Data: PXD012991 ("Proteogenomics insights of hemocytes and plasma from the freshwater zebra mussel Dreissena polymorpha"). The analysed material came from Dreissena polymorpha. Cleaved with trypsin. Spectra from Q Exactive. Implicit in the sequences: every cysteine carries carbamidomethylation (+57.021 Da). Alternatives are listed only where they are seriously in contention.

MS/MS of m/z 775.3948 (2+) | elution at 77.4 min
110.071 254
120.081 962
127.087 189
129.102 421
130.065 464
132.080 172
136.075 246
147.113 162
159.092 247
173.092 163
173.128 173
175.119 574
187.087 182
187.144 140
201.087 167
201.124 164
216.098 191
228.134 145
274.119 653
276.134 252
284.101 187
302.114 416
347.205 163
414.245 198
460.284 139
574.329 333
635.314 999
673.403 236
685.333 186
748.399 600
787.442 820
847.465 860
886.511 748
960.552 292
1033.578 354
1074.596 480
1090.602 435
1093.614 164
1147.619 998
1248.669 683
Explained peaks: 175.119 y1 +R, 347.205 y3 +AT, 460.284 y4 +L, 574.329 y5 +N, 673.403 y6 +V, 787.442 y7 +N, 886.511 y8 +V, 1033.578 y9 +F, 1090.602 y10 +G, 1147.619 y11 +G, 1248.669 y12 +T, 302.114 b2 +DW, 284.101 b2-H2O, 274.119 a2, 173.092 internal-AT, 216.098 internal-TGG, 228.134 internal-NL, 120.081 imm(F), 159.092 imm(W)
ID: DWTGGFVNVNLATR
Estimated probability: 0.99
Could also be: none
Mods: none
Monoisotopic mass: 1548.7685 Da
Precursor mass error: +4.2 ppm
Bond coverage: 11 of 13
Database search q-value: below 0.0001
From protein: Integrin alpha-2 domain-containing protein (DPMN_058602, A0A9D4C2H5)
Position in protein: 103-116
Neutral mass: 1548.775 Da
Order taken from the database: D1-W2, A12-T13